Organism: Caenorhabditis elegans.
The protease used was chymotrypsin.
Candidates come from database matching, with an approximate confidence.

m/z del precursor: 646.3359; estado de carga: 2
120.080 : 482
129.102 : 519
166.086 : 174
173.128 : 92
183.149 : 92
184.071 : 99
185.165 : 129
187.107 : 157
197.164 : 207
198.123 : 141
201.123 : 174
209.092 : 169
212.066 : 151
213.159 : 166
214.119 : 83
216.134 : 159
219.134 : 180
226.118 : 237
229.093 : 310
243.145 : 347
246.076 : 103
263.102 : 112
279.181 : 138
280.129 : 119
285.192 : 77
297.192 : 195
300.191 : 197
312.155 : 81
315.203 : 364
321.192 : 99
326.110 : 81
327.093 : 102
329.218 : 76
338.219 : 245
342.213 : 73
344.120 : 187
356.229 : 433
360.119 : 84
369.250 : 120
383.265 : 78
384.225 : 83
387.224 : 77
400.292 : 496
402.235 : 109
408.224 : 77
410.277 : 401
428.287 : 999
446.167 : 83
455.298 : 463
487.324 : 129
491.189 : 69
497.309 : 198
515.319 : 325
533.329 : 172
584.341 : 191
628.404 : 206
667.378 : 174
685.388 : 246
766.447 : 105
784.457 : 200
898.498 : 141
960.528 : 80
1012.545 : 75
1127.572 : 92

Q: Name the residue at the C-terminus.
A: Phenylalanine, written F.

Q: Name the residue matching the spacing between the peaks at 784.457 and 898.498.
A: A difference of 114.041 is observed; it matches asparagine (N), residue mass 114.043.

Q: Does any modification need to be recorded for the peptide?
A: No, there is none to report.

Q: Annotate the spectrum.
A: 120.080 (imm F) | 166.086 (y1) | 226.118 (b2-17) | 243.145 (b2) | 263.102 (y2-17) | 280.129 (y2) | 338.219 (b3-18) | 356.229 (b3) | 455.298 (b4) | 491.189 (y4-17) | 584.341 (b5) | 667.378 (b6-18) | 685.388 (b6) | 766.447 (b7-18) | 784.457 (b7) | 898.498 (b8) | 1012.545 (b9)

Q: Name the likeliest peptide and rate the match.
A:
1. NKLVETVNNNF 99%

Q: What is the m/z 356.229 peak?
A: m/z 356.229 represents b3, namely the first 3 residues (NKL), charge 1+.

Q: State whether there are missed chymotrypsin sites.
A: The sequence shows 1: after L3.